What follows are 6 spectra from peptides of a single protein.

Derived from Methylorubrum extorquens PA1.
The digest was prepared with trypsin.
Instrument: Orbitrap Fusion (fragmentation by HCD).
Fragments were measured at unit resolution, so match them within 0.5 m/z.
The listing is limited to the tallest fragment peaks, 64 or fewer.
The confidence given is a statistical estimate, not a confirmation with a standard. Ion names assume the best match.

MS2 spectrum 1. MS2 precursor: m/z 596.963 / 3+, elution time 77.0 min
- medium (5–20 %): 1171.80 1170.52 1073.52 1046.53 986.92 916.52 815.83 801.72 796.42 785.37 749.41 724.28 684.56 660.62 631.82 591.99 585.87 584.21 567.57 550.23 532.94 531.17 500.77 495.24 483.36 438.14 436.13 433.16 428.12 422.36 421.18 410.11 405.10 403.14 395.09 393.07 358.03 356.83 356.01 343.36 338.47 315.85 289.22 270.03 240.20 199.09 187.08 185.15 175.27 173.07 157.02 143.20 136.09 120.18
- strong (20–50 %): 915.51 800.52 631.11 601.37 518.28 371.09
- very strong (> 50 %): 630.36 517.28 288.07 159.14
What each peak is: imm Y = 136.09 | a2 = 159.14 | y1 = 175.27 | b2 = 187.08 | y2 = 288.07 | y5^2+ = 315.85 | y3 = 403.14 | b5-H2O or b9^2+ = 438.14 | b10^2+ = 495.24 | y4 = 517.28 | y4 M+1 = 518.28 | y11^2+ = 585.87 | b6-H2O = 601.37 | y5 = 630.36 | b8-H2O = 785.37 | y7 = 800.52 | y8 = 915.51 | y8 M+1 = 916.52 | b11 = 1046.53 | y10 = 1073.52 | y11 = 1170.52
Peptide: SVGPDYPSADGLINDLR
Estimated confidence: near certain, 99%

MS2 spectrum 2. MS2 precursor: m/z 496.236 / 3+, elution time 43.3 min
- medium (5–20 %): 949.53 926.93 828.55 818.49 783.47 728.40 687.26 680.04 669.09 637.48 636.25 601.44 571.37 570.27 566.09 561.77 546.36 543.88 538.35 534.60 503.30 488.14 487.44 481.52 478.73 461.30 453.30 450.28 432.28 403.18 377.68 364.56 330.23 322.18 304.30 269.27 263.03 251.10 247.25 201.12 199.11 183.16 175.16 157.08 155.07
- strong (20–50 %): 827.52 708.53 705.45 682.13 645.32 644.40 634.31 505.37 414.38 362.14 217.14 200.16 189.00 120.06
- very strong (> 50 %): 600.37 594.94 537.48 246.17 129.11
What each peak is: y1 = 175.16 | b2-H2O = 199.11 | b2 = 217.14 | y2 = 246.17 | b3 = 330.23 | y5 = 505.37 | y10^2+ = 543.88 | y6 = 634.31 | y7 = 705.45 | y8 = 818.49 | y9 = 949.53
Peptide: SELAHMLAESGDAR
Estimated confidence: near certain, 99%

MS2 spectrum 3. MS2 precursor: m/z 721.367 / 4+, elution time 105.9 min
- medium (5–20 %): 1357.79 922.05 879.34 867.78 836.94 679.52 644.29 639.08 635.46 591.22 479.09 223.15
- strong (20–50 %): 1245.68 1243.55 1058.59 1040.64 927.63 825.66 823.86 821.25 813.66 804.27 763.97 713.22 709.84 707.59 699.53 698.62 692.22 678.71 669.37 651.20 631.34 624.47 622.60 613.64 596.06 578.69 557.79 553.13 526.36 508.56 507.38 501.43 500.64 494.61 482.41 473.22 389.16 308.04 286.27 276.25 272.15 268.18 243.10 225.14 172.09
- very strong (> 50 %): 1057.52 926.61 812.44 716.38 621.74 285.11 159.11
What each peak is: imm W = 159.11 | b2 = 172.09 | b3-NH3 = 268.18 | y2 = 276.25 | b3 = 285.11 | y3 = 389.16 | y4 = 526.36 | a6 = 631.34 | b12^2+ = 707.59 | b13^2+ = 763.97 | y7 = 825.66 | y8 = 926.61 | y8 M+1 = 927.63 | y9 = 1057.52 | y9 M+1 = 1058.59 | y10 = 1243.55
Peptide: NGLMNELRDQIELIWMTGELHLEK
Estimated confidence: near certain, 99%

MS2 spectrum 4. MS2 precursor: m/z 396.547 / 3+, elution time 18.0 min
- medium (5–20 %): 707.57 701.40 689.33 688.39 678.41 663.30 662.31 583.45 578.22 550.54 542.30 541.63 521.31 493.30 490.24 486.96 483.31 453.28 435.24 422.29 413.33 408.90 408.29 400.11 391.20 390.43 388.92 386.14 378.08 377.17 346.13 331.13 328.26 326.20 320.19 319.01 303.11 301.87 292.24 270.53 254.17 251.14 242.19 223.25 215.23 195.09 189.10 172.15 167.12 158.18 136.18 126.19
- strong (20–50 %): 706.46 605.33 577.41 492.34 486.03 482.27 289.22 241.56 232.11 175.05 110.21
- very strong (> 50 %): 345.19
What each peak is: imm H = 110.21 | imm Y = 136.18 | y1-NH3 = 158.18 | y1 = 175.05 | y2 = 232.11 | y4^2+ = 241.56 | y5^2+ or a2 = 292.24 | b5^2+ or b2-NH3 = 303.11 | b2 = 320.19 | y3-NH3 = 328.26 | y3 = 345.19 | y7^2+ = 377.17 | b7^2+ = 422.29 | b3 = 435.24 | y4 = 482.27 | y4 M+1 = 483.31 | b4 = 492.34 | b4 M+1 = 493.30 | y5 = 583.45 | b5 = 605.33 | b6 = 706.46 | b6 M+1 = 707.57
Peptide: YRDGITHLGR
Estimated confidence: near certain, 99%

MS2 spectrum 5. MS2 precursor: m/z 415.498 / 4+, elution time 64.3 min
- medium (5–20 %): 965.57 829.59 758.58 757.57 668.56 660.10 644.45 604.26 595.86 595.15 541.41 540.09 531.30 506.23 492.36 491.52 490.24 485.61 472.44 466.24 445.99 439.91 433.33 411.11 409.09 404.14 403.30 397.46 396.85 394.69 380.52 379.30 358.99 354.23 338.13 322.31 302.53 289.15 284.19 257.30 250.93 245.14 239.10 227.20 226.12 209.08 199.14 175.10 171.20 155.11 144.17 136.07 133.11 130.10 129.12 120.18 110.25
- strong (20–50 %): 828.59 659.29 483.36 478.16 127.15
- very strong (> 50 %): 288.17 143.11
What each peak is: imm H = 110.25 | a2 = 143.11 | b2 = 171.20 | y1 = 175.10 | y2 = 288.17 | y6^2+ = 379.30 | y3 = 403.30 | y12^3+ = 478.16 | y8^2+ = 483.36 | y4 = 531.30 | y9^2+ = 540.09 | y10-H2O^2+ = 595.15 | y5 = 644.45 | y11-H2O^2+ or y11-NH3^2+ = 659.29 | y6 = 757.57 | y6 M+1 = 758.58 | y7 = 828.59 | y7 M+1 = 829.59 | y8 = 965.57
Peptide: GIGPQQIHALLKDLR
Estimated confidence: near certain, 99%

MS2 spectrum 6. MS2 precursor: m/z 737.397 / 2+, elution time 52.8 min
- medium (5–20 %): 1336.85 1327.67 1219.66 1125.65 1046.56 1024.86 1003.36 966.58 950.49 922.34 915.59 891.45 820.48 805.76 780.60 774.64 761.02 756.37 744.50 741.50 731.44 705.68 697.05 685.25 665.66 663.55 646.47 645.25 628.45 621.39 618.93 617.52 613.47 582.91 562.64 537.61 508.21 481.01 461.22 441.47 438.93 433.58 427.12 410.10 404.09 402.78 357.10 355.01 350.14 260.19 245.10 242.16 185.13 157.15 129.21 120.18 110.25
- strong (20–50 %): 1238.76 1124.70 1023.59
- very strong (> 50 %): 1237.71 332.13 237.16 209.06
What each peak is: y1-H2O = 129.21 | a2 = 209.06 | b2 = 237.16 | y2-H2O = 242.16 | y2 = 260.19 | b3-H2O = 332.13 | b3 = 350.14 | y4 = 404.09 | y5 = 461.22 | b5 = 508.21 | y7 = 617.52 | y8 = 780.60 | y9 = 966.58 | y10 = 1023.59 | y11 = 1124.70 | y11 M+1 = 1125.65 | y12-H2O = 1219.66 | y12 = 1237.71 | y12 M+1 = 1238.76 | b13 = 1327.67 | y13 = 1336.85
Peptide: HVITGWYGVGSGLK
Estimated confidence: near certain, 99%

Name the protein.
Phosphoenolpyruvate carboxylase (ppc, A0A1S1P929).

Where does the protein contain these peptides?
GIGPQQIHALLKDLR (120-134), NGLMNELRDQIELIWMTGELHLEK (176-199), YRDGITHLGR (283-292), SELAHMLAESGDAR (309-322), SVGPDYPSADGLINDLR (356-372), HVITGWYGVGSGLK (763-776).

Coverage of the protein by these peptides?
10%, that is 94 of 922 residues.